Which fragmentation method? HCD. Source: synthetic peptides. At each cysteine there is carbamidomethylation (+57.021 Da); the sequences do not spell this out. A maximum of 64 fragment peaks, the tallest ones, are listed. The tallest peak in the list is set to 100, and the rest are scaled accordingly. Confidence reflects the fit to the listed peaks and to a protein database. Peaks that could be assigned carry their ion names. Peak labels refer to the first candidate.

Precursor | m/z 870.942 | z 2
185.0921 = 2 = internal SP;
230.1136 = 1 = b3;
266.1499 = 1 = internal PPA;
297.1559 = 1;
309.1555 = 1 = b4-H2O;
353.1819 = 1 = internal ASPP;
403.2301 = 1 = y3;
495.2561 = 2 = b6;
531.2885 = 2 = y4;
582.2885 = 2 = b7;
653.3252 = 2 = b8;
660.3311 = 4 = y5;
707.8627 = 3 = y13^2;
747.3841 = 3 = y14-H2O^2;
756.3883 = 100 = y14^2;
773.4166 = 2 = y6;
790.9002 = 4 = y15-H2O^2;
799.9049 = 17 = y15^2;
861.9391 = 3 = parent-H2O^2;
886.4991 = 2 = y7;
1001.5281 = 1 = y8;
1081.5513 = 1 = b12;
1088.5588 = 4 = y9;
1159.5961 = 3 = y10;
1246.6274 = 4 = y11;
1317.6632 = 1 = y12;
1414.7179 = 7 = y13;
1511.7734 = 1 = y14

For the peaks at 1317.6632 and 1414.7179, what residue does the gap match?
The residue matching the gap of 97.0547 is proline (P), residue mass 97.0528.

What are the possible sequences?
AASPPASASDLIEQQQK
How sure: firm
Alternatives: nothing close

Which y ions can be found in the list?
y3, y4, y5, y6, y7, y8, y9, y10, y11, y12, y13, y14 and y15.